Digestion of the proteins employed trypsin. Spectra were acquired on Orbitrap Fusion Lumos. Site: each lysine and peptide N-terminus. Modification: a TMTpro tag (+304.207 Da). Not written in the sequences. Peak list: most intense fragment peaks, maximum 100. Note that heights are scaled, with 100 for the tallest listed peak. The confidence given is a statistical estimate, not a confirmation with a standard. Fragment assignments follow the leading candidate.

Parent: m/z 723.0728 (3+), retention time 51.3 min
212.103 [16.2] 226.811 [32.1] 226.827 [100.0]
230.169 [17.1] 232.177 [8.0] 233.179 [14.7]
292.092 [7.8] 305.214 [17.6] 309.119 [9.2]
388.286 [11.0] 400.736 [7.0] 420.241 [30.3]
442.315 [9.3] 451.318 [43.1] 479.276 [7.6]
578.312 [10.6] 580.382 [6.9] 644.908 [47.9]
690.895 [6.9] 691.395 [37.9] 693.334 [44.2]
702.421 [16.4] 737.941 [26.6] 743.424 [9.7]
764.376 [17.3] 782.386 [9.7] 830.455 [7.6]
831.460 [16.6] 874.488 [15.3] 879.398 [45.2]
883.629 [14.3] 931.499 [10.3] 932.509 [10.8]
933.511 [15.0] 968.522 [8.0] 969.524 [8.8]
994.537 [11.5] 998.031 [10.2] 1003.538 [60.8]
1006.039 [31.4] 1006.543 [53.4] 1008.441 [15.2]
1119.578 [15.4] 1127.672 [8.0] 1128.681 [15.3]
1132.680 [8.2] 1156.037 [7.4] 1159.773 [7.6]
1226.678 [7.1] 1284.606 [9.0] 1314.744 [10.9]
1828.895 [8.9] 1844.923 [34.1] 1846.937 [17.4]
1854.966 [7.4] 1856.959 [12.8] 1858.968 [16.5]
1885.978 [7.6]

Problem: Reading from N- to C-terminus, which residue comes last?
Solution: Lysine [K].

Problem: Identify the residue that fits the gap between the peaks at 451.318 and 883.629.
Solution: Observed difference: 432.311. Matching residue: lysine (K) with a TMTpro tag. Residue mass: 432.302.

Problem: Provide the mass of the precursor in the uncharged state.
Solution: Applying (m/z − 1.00728) × 3 yields 2166.197 Da.

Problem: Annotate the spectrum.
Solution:
m/z 451.318: y1 +K
m/z 883.629: y2 +K
m/z 442.315: y2++
m/z 1159.773: y4 +YL
m/z 580.382: y4++
m/z 644.908: y5++ +E
m/z 702.421: y6++ +N(deam)
m/z 737.941: y7++ +A
m/z 874.488: y10++ +SAD
m/z 420.241: b1 +D
m/z 578.312: b3 +SA
m/z 693.334: b4 +D
m/z 764.376: b5 +A
m/z 879.398: b6 +N(deam)
m/z 1008.441: b7 +E
m/z 1284.606: b9 +YL
m/z 479.276: a2
m/z 305.214: tag ion

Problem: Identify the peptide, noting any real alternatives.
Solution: DSADAN(deam)EYLKK (99%)

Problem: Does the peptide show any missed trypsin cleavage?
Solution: Cleavage did not occur after K10; the total is 1.

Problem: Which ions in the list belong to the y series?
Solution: y1, y2, y4, y5, y6, y7 and y10.

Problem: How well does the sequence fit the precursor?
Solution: Error -1.1 ppm vs. calculated m/z 723.0736.

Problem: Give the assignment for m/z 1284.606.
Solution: The peak at m/z 1284.606 is the ion b9, which here means the first 9 residues (DSADANEYL), charge 1+.